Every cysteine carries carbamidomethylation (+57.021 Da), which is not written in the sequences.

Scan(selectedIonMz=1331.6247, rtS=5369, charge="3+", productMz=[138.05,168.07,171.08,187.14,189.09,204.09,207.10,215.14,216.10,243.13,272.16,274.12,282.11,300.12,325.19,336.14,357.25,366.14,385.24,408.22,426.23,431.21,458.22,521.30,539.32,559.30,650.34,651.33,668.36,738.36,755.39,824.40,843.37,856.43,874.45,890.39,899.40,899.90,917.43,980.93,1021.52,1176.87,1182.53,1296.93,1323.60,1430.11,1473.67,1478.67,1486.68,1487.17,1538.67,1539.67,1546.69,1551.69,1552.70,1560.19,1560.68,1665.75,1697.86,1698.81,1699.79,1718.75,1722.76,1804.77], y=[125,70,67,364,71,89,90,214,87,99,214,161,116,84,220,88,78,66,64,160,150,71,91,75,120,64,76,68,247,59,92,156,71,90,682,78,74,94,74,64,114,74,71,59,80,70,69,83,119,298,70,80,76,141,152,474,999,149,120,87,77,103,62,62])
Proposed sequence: TLGLSSPCDNHASSEQLYFSTPTNHNLFPLNTLEST (highly likely)
Modified residues: only the fixed ones | Calculated monoisotopic mass: 3991.8534 Da | Precursor error: -0.3 ppm | Explained intensity: 64% | Bond coverage: 13 of 35 | Neutral mass: 3991.852 Da | Order not fixed by the main ion series: T1-L2, P7-H11, A12-L17, F19-T21, P22-N26, P29-L33, S35-T36
Identified fragments: 1560.68 b28++ isotope, 874.45 y8+, 1560.19 b28++, 187.14 a2+, 668.36 internal PLNTLE, 325.19 internal PLN, 272.16 b3+, 215.14 b2+, 426.23 internal PLNT, 1551.69 b28-NH3++, 539.32 internal PLNTL, 1697.86 y15+, 1486.68 b27++, 1021.52 y9+, 899.90 b17++ isotope, 458.22 internal SEQL, 207.10 y2+, 856.43 y8-H2O+, 336.14 y3+, 1539.67 b15-H2O+ isotope, 357.25 a4+, 890.39 b17-H2O++, 899.40 b17++, 189.09 y2-H2O+, 1182.53 b11+, 431.21 y4-H2O+, 1430.11 b26++, 1538.67 b15-H2O+, 559.30 b6+, 980.93 b18++, 385.24 b4+, 1804.77 y32++

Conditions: Derived from Homo sapiens. Sample conditions: extract: whole proteome; method: triplex SILAC (light/medium/heavy), basic reversed-phase fractionation, Q Exactive; silac mix: light lenalidomide 1 uM, medium lenalidomide 10 uM, heavy DMSO; fraction: 18. Fragmentation method: HCD.